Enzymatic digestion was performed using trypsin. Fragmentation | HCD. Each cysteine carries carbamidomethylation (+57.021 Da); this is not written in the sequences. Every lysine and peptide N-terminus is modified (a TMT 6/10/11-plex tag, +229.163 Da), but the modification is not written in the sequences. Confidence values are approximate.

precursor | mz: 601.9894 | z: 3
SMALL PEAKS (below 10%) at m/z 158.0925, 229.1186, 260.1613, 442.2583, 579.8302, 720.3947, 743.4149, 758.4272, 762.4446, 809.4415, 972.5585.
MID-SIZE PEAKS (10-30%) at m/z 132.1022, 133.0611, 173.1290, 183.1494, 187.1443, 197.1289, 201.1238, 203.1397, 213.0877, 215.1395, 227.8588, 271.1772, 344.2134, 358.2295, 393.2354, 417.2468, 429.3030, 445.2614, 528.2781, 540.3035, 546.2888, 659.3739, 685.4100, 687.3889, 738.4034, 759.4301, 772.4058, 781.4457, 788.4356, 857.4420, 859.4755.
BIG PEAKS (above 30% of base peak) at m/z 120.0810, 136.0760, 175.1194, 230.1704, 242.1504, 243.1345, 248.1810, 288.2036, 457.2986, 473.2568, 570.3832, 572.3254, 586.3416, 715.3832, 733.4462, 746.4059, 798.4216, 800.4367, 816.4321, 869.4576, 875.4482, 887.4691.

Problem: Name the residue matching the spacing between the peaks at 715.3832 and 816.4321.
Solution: The observed gap, 101.0489, agrees with the residue mass of threonine (T), 101.0477.

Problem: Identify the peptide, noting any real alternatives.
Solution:
  NEIETIESLEELR (99%)

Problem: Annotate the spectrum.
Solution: y1-NH3 (158.0925); y1 (175.1194); whole tag (230.1704); y2-NH3 (271.1772); y2 (288.2036); b1 (344.2134); y3 (417.2468); a2 (445.2614); b2 (473.2568); y4-H2O (528.2781); y4 (546.2888); b3 (586.3416); y5 (659.3739); a4 (687.3889); b4 (715.3832); y6 (746.4059); a5 (788.4356); b5-H2O (798.4216); b5 (816.4321); y7-H2O (857.4420); y7 (875.4482)

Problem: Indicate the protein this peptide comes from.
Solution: Splicing factor YJU2 (Dmel\CG8435, Q7JVH0), residues 146 to 158.

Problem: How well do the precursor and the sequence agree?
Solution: With a calculated m/z of 601.9894, the error comes to -0.1 ppm.

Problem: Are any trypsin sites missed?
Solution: Zero.